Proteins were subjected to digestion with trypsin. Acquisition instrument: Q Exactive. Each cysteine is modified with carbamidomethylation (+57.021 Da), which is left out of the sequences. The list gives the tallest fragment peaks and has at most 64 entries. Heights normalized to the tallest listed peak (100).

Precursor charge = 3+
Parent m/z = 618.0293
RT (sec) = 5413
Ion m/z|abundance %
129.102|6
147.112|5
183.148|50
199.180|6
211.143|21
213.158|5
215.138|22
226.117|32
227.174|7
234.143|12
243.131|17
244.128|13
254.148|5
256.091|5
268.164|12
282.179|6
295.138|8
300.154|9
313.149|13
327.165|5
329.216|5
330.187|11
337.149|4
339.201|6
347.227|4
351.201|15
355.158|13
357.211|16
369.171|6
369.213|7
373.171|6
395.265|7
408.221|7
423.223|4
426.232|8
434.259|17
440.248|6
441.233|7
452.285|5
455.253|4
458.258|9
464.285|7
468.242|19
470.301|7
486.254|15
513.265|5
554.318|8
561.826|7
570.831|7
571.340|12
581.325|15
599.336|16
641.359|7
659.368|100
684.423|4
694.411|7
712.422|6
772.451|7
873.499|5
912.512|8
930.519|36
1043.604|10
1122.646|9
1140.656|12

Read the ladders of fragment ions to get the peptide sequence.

The precursor appears at m/z 618.0293 with charge 3+; its neutral mass is 1851.066 Da.

For the y series, read from the C-terminus and start from water plus a proton (19.018):
y1 147.112: +128.094 = K
y2 234.143: +87.031 = S
y3 347.227: +113.084 = L/I
y4 434.259: +87.032 = S
y6 659.368: +225.109 = a gap that fits P + Q (order open)
y7 772.451: +113.083 = L/I
y8 873.499: +101.048 = T
y9 930.519: +57.020 = G
y10 1043.604: +113.085 = L/I
y11 1140.656: +97.052 = P
End of the y ladder to MH+: 711.42 = a stretch that the mass alone does not identify

b ions in order from the N-terminus, measured from a proton (1.007):
b2 243.131: +242.124 = a gap that fits E + L/I, or K + N (order open)
b3 300.154: +57.023 = G
b5 486.254: +186.100 = a gap that fits S + V (order open)
b6 599.336: +113.082 = L/I
b7 712.422: +113.086 = L/I

The steps fix (242.124 Da)G(186.100 Da)LLPLGTL(225.109 Da)SLSK, where a mass stands for residues that they leave open. Read L as L or I.

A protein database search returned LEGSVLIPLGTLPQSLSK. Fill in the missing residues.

242.124: LE, 242.127 by calculation
186.100: SV, 186.100 by calculation
225.109: PQ, 225.111 by calculation
The peptide's calculated mass is 1851.072 Da.

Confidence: firm
Fragment matches:
ion	m/z
y1-H2O	129.102
y1	147.112
int IP-CO	183.148
int LI-CO	199.180
int IP	211.143
int VL	213.158
a2	215.138
int PQ	226.117
int LI	227.174
y2	234.143
b2	243.131
int GSV	244.128
int PLG	268.164
int PQS-H2O	295.138
b3	300.154
int PQS	313.149
y3-H2O	329.216
y6(2+)	330.187
int LPQ	339.201
y3	347.227
int GSVL	357.211
b4-H2O	369.171
int PLGT	369.213
int EGSV	373.171
int LPQS	426.232
y4	434.259
int TLPQ	440.248
a5	458.258
b5-H2O	468.242
b5	486.254
int PQSLS	513.265
y11-H2O(2+)	561.826
y11(2+)	570.831
a6	571.340
b6-H2O	581.325
b6	599.336
y6-H2O	641.359
y6	659.368
a7	684.423
b7-H2O	694.411
b7	712.422
y7	772.451
y8	873.499
y9-H2O	912.512
y9	930.519
y10	1043.604
y11-H2O	1122.646
y11	1140.656